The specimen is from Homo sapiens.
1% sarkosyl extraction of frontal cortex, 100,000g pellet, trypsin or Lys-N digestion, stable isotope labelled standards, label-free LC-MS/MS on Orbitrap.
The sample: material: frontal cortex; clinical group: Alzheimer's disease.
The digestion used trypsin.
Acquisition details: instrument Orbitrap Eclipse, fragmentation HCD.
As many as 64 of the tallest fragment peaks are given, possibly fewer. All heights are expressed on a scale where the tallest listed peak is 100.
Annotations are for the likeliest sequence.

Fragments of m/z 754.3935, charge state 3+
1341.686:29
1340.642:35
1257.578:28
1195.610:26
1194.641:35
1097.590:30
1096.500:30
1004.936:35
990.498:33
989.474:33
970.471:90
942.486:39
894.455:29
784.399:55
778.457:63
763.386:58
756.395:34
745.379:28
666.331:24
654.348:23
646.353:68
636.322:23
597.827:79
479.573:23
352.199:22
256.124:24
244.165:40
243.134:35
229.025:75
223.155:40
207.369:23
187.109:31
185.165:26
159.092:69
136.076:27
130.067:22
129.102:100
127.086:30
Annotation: y1-H2O at 129.102, b8 at 970.471, y11 2+ at 597.827, imm W at 159.092, y12 2+ at 646.353, b7 at 784.399, y2 at 244.165, y11 at 1194.641, a7 at 756.395, y10 at 1097.590
Leading candidate: RQVDEGVWPPPNNLLSQSPK, 90%
Molecular formula: C100H157N29O31
Precursor mass error: -0.6 ppm
Cleavages seen: 5 of 19
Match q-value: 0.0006
Source protein: SRC kinase signaling inhibitor 1 (SRCIN1, Q9C0H9)
Species: Homo sapiens
Precursor neutral mass: 2260.159 Da